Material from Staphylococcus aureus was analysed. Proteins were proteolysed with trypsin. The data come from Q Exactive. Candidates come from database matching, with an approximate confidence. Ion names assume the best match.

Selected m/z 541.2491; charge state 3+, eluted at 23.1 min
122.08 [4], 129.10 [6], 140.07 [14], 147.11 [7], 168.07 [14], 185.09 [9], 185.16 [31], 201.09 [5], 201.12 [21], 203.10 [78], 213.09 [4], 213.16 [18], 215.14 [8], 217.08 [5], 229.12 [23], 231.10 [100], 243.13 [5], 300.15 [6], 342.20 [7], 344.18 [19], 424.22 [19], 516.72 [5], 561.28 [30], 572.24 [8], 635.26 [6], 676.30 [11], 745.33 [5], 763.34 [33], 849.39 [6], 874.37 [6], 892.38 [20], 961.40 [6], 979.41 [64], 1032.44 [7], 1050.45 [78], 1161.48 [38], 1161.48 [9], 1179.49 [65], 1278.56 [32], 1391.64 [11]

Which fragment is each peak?
  147.11 y1+ +K
  424.22 y4+ +GGY
  561.28 y5+ +H
  676.30 y6+ +D
  763.34 y7+ +S
  892.38 y8+ +E
  979.41 y9+ +S
  1050.45 y10+ +A
  1179.49 y11+ +E
  1278.56 y12+ +V
  1391.64 y13+ +I
  231.10 b2+ +TE
  344.18 b3+ +I
  129.10 y1-H2O+
  745.33 y7-H2O+
  874.37 y8-H2O+
  961.40 y9-H2O+
  1032.44 y10-H2O+
  516.72 y10-H2O++
  1161.48 y11-H2O+
  213.09 b2-H2O+
  203.10 a2+
  185.16 int IV-CO
  201.09 int EA
  201.12 int VE-CO
  213.16 int IV
  215.14 int EI-CO
  217.08 int SE
  229.12 int VE
  243.13 int EI
  300.15 int VEA
  342.20 int EIV

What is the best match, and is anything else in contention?
TEIVEASESDHGGYK, probability 99%